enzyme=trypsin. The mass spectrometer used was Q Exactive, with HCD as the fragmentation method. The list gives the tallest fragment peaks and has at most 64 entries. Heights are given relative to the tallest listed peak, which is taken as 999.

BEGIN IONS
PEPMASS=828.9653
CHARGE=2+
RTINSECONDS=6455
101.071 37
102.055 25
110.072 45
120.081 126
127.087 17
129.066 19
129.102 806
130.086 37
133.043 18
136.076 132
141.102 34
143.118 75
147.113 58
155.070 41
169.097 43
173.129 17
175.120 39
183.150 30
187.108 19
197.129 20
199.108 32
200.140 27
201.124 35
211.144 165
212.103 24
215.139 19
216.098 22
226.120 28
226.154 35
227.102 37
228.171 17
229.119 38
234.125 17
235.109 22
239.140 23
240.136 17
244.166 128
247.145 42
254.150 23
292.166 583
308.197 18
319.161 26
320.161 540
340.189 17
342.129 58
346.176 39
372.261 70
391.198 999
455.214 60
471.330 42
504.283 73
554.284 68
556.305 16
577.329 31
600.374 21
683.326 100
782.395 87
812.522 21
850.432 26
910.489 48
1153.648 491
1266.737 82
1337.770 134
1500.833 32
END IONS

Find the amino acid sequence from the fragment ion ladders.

The precursor has m/z 828.9653 and charge 2+, which gives a neutral mass of 1655.916 Da.

y-ion series, C-terminus onward, starting at 19.018 (water plus a proton):
y1 147.113: +128.095 = K
y2 244.166: +97.053 = P
y3 372.261: +128.095 = K
y4 471.330: +99.069 = V
y5 600.374: +129.044 = E
y7 812.522: +212.148 = possibly L/I + V
y ion 1153.648: +341.126 = unidentified residues
y ion 1266.737: +113.089 = L/I
y ion 1337.770: +71.033 = A
y ion 1500.833: +163.063 = Y
Whole peptide (MH+) minus the last y ion: 156.09 = V with the terminal +57.02

Take a proton (1.007) as the start and read the b series from the N-terminus:
b2 320.161: +319.154 = possibly R + Y
b3 391.198: +71.037 = A
b4 504.283: +113.085 = L/I

What the steps support is [Carbamidomethyl]-VYAL{341.126}{212.148}EVKPK; they leave the rest open. Leu and Ile weigh the same, so both are written L.

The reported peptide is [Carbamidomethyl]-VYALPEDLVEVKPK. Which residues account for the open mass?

341.126 = PED (calculated 341.122)
212.148 = LV (calculated 212.152)
Total: 1655.913 Da calculated, 1655.916 Da from the precursor.

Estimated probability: 85%
Peaks accounted for: 147.113 [y_1], 244.166 [y_2], 372.261 [y_3], 471.330 [y_4], 600.374 [y_5], 812.522 [y_7], 1153.648 [y_10], 577.329 [y_10²⁺], 1266.737 [y_11], 1337.770 [y_12], 1500.833 [y_13], 320.161 [b_2], 391.198 [b_3], 504.283 [b_4], 130.086 [y_1-NH3], 226.154 [y_2-H2O], 129.102 [a_1], 292.166 [a_2], 183.150 [int LP-CO], 199.108 [int PE-CO], 201.124 [int DL-CO], 211.144 [int LP], 227.102 [int PE], 228.171 [int VK], 229.119 [int DL], 235.109 [int YA], 340.189 [int LPE], 342.129 [int PED], 455.214 [int LPED], 554.284 [int PEDLV], 683.326 [int PEDLVE], 102.055 [imm(E)], 136.076 [imm(Y)]